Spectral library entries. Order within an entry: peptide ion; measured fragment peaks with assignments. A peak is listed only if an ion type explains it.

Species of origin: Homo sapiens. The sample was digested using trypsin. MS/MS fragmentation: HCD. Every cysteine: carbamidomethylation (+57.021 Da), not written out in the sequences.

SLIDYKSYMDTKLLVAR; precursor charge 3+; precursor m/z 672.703
136.0763; 12 = imm. Y
158.0935; 3 = y1-NH3
173.1293; 91 = a2
175.1196; 18 = y1
183.1137; 2 = b2-H2O
199.1816; 6 = internal-LI-CO
201.1244; 38 = b2
212.1400; 3 = internal-TK-H2O
223.1084; 6 = internal-SY-CO
227.1757; 2 = internal-LI
229.1313; 3 = y2-NH3
230.1518; 11 = internal-TK
246.1567; 9 = y2
247.0771; 1 = internal-MD
251.1030; 9 = internal-SY
292.1664; 10 = internal-YK
314.2101; 3 = b3
325.2266; 2 = internal-TKL-H2O
328.1999; 3 = y3-NH3
342.2031; 2 = internal-LID
343.2354; 7 = internal-TKL
345.2265; 24 = y3
350.2483; 7 = y6(2+)
400.7724; 19 = y7(2+)
407.1923; 2 = internal-DYK
429.2368; 3 = b4
458.3112; 49 = y4
494.2266; 3 = internal-DYKS
571.3950; 100 = y5
605.3380; 2 = y10(2+)
605.9981; 3 = y15(3+)
648.8559; 21 = y11(2+)
699.4895; 15 = y6
712.9033; 17 = y12(2+)
713.4048; 18 = y12(2+) 13C
794.4411; 17 = y13(2+)
800.5410; 18 = y7
851.9573; 15 = y14(2+)
908.4979; 8 = y15(2+)
915.5590; 16 = y8
1046.6095; 20 = y9
1209.6747; 13 = y10
1278.6920; 5 = y11-H2O
1296.7081; 22 = y11
Confidence: 99%

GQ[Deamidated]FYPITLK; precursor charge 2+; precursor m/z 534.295
120.0819; 79 = imm. F
129.1031; 8 = y1-H2O
130.0871; 6 = y1-NH3
136.0768; 28 = imm. Y
147.1140; 11 = y1
159.0776; 33 = a2
170.0465; 2 = b2-NH3
183.1504; 10 = internal-PI-CO
187.0727; 34 = b2
187.1451; 6 = internal-IT-CO
197.1295; 2 = internal-IT-H2O
211.1454; 10 = internal-PI
215.1390; 2 = internal-IT
242.1880; 2 = y2-H2O
260.1988; 2 = y2
261.1259; 1 = internal-YP
277.1200; 3 = internal-Q[Deamidated]F
283.1463; 36 = internal-FY-CO
294.1839; 16 = internal-PIT-H2O
311.1422; 4 = internal-FY
312.1943; 22 = internal-PIT
334.1427; 12 = b3
361.2477; 28 = y3
425.2790; 10 = internal-PITL
474.3331; 2 = y4
553.3743; 7 = y5-H2O
571.3858; 100 = y5
716.4394; 3 = y6-H2O
734.4478; 21 = y6
881.5173; 13 = y7
Confidence: 99%